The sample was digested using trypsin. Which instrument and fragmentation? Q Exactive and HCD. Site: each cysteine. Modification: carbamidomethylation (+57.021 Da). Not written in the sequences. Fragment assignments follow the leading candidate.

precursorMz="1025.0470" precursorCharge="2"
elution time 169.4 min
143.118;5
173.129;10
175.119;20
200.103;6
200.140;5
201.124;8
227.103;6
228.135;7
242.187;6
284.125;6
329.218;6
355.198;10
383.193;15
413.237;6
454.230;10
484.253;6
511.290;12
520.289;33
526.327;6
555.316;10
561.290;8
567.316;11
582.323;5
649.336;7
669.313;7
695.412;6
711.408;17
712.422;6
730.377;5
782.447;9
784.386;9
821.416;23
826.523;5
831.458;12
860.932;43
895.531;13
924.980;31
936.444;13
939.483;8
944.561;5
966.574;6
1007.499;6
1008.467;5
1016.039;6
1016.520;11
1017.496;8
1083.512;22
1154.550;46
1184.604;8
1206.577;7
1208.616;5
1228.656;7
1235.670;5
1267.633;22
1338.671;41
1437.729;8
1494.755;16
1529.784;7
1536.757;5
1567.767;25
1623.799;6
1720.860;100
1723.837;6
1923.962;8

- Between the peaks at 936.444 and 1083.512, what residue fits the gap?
  Gap: 147.068 | Match: phenylalanine (F) | Residue mass: 147.068

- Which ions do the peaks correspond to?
  173.129 is a2, 175.119 is y1, 201.124 is b2, 227.103 is internal PE, 228.135 is internal GVA, 242.187 is internal LK, 284.125 is internal PEG, 329.218 is b3, 355.198 is internal KPE, 383.193 is internal PEGV, 454.230 is internal PEGVA, 520.289 is y4, 555.316 is b5, 567.316 is internal PEGVAI, 649.336 is y5, 711.408 is b7, 782.447 is b8, 821.416 is y7, 860.932 is y16++, 895.531 is b9, 924.980 is y17++, 936.444 is y8, 966.574 is b10, 1016.039 is prec-H2O++, 1016.520 is prec-NH3++, 1083.512 is y9, 1154.550 is y10, 1228.656 is b12, 1267.633 is y11, 1338.671 is y12, 1437.729 is y13, 1494.755 is y14, 1529.784 is b15, 1623.799 is y15, 1720.860 is y16

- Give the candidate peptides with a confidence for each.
  - SLKPEGVAIAFDTAEPTFR (probable)

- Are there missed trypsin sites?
  No site was missed.

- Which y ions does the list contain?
  y1, y4, y5, y7, y8, y9, y10, y11, y12, y13, y14, y15, y16 and y17.

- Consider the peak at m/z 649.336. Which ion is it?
  At m/z 649.336: y5, corresponding to the last 5 residues (EPTFR), charge 1+.